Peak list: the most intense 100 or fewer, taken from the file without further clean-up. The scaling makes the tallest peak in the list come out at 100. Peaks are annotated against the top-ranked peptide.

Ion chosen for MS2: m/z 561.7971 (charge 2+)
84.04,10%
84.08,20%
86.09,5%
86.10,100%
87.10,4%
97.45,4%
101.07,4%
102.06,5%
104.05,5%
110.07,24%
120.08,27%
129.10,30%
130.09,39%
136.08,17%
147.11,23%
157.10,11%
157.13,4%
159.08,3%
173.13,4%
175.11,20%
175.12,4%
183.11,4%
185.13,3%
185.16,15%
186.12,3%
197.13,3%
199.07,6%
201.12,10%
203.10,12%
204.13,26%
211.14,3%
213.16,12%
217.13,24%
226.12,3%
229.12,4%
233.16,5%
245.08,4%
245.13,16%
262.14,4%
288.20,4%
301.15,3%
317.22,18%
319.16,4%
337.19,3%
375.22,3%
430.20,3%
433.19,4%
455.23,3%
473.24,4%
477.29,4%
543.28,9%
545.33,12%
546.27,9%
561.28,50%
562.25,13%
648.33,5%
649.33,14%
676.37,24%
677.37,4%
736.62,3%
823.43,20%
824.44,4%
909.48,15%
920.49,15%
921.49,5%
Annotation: y1+ = 147.11; y2+ = 262.14; y3+ = 375.22; y5+ = 545.33; y6+ = 676.37; y7+ = 823.43; y8+ = 920.49; b2+ = 203.10; y1-H2O+ = 129.10; y1-NH3+ = 130.09; a2+ = 175.11; int ID-CO = 201.12; int PF-CO = 217.13; int ID = 229.12; int PF = 245.13; int PFMG = 433.19; int PFMGI = 546.27; Imm-K-NH3 = 84.08; Imm-L/I = 86.10; Imm-M = 104.05; Imm-F = 120.08; Imm-L/I isotope = 87.10; y6+ isotope = 677.37; y7+ isotope = 824.44; y8+ isotope = 921.49
Candidate: TTPFMGIIDK
Conf.: 99%
Chemical formula: C51H83N11O15S
Theoretical neutral mass: 1121.5791 Da
Error: +0.5 ppm
Bonds covered: 7 of 9
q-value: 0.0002
Species: Mus musculus

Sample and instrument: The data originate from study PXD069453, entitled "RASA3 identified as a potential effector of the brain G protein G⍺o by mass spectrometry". Sample organism: Mus musculus. Conditions of this sample: material: whole brain lysate immunoprecipitate; treatment: anti-Gαo IP, GDP; dose: 100 µM nucleotide; extract: gel plug in-gel tryptic digest. Digestion of the proteins employed trypsin. Analysis was carried out on Q Exactive Plus.